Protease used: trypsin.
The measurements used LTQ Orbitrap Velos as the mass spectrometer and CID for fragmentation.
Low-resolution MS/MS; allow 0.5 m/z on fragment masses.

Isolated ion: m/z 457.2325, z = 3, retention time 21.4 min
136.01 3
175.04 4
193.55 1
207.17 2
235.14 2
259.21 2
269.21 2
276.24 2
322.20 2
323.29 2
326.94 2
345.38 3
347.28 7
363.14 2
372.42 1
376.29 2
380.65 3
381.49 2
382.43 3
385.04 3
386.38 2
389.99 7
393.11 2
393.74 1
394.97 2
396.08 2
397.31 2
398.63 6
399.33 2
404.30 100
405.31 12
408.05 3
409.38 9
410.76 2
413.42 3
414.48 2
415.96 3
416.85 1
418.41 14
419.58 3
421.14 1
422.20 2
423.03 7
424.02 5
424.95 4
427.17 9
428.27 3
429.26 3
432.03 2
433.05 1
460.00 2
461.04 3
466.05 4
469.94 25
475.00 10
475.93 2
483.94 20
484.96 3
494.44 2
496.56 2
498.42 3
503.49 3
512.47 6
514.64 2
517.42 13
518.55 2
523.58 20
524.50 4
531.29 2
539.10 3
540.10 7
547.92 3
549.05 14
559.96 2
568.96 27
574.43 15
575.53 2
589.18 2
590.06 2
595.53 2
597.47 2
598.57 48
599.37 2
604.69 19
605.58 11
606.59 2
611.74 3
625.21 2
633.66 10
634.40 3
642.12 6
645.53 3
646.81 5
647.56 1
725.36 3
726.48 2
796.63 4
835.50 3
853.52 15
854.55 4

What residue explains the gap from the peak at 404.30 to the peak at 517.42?
That is a gap of 113.12, so it matches leucine or isoleucine (L/I) (residue mass 113.08).

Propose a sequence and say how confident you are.
SSVEHGQAGIGATR (prob. 99%)

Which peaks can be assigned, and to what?
y2 = 276.24, y3 = 347.28, y4 = 404.30, y4 13C = 405.31, y9²⁺ = 415.96, b9-H2O²⁺ = 418.41, b9²⁺ = 427.17, b10-H2O²⁺ = 475.00, b10²⁺ = 483.94, y5 = 517.42, y5 13C = 518.55, y11²⁺ = 549.05, y6 = 574.43, y6 13C = 575.53, y12²⁺ or b13²⁺ = 598.57, y7 = 645.53, b7 = 725.36, b7 13C = 726.48, b9 = 853.52, b9 13C = 854.55

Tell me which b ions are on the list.
b7, b9 and b10.